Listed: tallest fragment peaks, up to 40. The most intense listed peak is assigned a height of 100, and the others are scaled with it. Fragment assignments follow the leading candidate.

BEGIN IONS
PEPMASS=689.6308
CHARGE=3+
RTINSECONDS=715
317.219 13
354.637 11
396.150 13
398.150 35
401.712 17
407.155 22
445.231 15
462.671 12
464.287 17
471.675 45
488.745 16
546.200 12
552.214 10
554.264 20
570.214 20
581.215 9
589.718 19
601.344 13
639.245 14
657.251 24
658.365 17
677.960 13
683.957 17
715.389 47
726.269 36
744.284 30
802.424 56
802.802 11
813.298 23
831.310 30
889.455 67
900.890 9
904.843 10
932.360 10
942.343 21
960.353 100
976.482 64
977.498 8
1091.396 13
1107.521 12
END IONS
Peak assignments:
y3	317.219
y4	464.287
y5	601.344
y6	658.365
y7	715.389
y8	802.424
y8 2+	401.712
y9	889.455
y9 2+	445.231
y10	976.482
y10 2+	488.745
y11	1107.521
y11 2+	554.264
y18 2+	900.890
b3	396.150
b5	570.214
b6	657.251
b7	744.284
b8	831.310
b9	960.353
b10	1091.396
b10 2+	546.200
b11 2+	589.718
b5-H2O	552.214
b6-H2O	639.245
b7-H2O	726.269
b8-H2O	813.298
b8-H2O 2+	407.155
b9-H2O	942.343
b9-H2O 2+	471.675
a9	932.360
p-NH3 3+	683.957
Best candidate: HEESSSSSEMSSSGGHFGLK (99%)
Mods: none; Theoretical neutral mass: 2065.8647 Da; Explained intensity: 89%; Bonds covered: 15 of 19; Protein: Seminal vesicle secretory protein 5 (Svs5, P30933); Protein positions: 80-99

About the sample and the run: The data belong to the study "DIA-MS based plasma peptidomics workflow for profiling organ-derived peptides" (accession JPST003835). This one is from Mus musculus. Recorded for this sample: material: muscle; extract: endogenous peptide extract. Prep note: protease digestion skipped. Spectra from timsTOF HT.